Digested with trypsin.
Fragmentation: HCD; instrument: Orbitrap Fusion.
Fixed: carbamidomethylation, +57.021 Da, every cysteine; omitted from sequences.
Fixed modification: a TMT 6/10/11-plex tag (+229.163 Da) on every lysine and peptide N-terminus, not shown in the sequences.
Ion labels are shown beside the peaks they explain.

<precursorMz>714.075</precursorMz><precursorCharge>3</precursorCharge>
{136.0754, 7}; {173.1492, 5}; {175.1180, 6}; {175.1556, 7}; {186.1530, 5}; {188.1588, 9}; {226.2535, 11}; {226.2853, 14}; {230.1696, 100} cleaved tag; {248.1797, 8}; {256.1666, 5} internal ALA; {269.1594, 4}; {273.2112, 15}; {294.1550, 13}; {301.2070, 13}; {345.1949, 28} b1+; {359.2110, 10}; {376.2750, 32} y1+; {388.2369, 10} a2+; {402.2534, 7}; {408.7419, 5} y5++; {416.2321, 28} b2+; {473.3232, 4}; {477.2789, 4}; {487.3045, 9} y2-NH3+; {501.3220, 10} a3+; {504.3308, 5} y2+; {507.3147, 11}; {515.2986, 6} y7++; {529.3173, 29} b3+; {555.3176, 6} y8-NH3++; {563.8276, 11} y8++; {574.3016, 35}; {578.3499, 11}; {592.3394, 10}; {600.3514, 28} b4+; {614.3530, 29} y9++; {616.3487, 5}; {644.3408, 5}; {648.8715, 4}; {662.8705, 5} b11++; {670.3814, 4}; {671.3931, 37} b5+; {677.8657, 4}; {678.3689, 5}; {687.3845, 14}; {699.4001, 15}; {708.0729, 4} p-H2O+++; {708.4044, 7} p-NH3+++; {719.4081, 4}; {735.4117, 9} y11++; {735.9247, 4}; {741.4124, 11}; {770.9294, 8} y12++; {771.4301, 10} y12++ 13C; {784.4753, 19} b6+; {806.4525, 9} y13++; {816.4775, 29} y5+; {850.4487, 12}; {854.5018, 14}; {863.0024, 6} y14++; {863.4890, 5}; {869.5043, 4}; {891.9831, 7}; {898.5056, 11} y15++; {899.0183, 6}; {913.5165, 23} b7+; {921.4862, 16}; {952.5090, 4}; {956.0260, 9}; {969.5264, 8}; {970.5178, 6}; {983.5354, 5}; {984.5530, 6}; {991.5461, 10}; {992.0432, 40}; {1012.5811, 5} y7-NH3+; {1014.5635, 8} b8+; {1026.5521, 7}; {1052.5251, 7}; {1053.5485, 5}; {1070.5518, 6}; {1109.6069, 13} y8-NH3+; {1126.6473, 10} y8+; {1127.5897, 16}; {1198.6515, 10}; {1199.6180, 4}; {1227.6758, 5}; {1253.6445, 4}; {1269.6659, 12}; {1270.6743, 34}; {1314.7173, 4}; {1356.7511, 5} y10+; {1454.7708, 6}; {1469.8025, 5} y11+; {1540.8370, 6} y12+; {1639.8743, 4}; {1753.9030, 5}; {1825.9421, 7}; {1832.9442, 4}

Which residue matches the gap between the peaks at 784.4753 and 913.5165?
The residue mass of glutamate (E) is 129.0426, which matches the gap of 129.0412.

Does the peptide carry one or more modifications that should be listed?
No.

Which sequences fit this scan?
1. DALAALETPGRPSQQK, very strong, 99%

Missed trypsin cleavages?
None were missed.